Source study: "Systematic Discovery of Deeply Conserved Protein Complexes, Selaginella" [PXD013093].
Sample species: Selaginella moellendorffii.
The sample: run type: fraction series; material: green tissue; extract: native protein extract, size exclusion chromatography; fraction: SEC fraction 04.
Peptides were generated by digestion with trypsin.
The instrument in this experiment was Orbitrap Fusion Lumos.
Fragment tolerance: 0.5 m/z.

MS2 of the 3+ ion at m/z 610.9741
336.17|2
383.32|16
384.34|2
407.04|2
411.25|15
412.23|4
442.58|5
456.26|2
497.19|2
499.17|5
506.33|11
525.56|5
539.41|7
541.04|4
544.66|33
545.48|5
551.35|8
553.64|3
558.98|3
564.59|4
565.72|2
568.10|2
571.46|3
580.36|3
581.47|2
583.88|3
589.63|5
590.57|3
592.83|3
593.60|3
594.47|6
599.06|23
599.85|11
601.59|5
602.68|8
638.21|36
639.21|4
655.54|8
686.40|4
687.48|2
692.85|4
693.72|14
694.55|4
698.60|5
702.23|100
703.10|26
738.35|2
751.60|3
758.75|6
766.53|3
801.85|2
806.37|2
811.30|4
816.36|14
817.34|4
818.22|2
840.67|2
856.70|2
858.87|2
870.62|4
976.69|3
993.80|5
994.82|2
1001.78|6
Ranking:
  EADIQM(ox)MLASAVHLGTK: 80%
  EADIQMM(ox)LASAVHLGTK: 20%
The fragments leave the site open.
Taxon: Selaginella moellendorffii; Precursor neutral mass: 1829.900 Da
Explained peaks (first sequence): 411.25: b4-H2O | 412.23: b4-H2O isotope | 506.33: y14+++ | 544.66: y15+++ or b10-H2O++ | 638.21: y12++ | 702.23: y13++ | 816.36: y15++